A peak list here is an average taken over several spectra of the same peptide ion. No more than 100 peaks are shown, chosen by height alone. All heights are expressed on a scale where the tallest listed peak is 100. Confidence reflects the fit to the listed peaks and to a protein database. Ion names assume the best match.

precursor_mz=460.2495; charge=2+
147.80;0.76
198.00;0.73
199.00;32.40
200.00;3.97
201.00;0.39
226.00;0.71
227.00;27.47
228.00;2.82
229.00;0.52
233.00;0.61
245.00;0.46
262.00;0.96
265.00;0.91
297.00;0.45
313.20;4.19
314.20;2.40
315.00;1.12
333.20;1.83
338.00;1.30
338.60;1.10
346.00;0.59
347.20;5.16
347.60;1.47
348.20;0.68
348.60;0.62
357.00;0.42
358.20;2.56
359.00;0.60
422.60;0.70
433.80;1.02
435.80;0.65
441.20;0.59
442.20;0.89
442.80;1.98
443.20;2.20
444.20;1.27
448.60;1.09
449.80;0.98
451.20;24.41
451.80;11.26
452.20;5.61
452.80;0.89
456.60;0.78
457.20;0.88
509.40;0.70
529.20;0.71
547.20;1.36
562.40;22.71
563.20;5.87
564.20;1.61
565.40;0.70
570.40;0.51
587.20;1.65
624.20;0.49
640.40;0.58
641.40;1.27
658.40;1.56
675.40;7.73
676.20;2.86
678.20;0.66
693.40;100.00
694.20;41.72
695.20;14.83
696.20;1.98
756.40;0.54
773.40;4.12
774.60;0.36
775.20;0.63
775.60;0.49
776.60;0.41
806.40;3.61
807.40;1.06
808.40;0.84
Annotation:
| m/z | ion |
|---|---|
| 693.40 | y6 |
| 199.00 | a2 |
| 227.00 | b2 |
| 451.20 | precursor-H2O²⁺ |
| 562.40 | y5 |
| 675.40 | y6-H2O |
| 347.20 | y6²⁺ |
| 773.40 | b7 |
| 806.40 | y7 |
| 358.20 | b3 |
| 443.20 | y4-H2O |
| 807.40 | y7 M+1 |
| 774.60 | b7 M+1 |
Match: LLMTQADK
Chance of being right: 99%
Bonds covered: 4 of 7
Order taken from the database: T4-D7

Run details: Material from Danio rerio was analysed. MS2 fragmentation method: CID. Low-resolution MS/MS; allow 0.5 m/z on fragment masses.